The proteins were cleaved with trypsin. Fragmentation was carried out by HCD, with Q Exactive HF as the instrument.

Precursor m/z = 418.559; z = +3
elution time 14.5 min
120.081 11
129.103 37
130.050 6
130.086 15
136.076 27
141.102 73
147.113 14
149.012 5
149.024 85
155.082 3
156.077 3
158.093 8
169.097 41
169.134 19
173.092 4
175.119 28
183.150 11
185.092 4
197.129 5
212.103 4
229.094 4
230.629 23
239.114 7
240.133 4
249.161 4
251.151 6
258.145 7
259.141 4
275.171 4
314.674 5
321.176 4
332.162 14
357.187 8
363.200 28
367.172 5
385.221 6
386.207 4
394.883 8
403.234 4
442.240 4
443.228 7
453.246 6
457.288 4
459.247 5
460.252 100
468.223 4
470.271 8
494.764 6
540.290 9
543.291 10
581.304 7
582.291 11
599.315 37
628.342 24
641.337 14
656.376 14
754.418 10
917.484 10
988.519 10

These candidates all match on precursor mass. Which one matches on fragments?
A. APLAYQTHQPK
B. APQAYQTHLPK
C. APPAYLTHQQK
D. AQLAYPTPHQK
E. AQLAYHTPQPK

Answer: C (APPAYLTHQQK).

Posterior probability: 99%
Assigned peaks: 147.113 [y_1], 275.171 [y_2], 403.234 [y_3], 540.290 [y_4], 641.337 [y_5], 321.176 [y_5^2], 754.418 [y_6], 917.484 [y_7], 459.247 [y_7^2], 988.519 [y_8], 494.764 [y_8^2], 543.291 [y_9^2], 394.883 [y_10^3], 169.097 [b_2], 129.103 [y_1-18], 130.086 [y_1-17], 258.145 [y_2-17], 385.221 [y_3-18], 386.207 [y_3-17], 141.102 [a_2], 332.162 [internal PAY], 367.172 [internal THQ], 136.076 [immonium Y]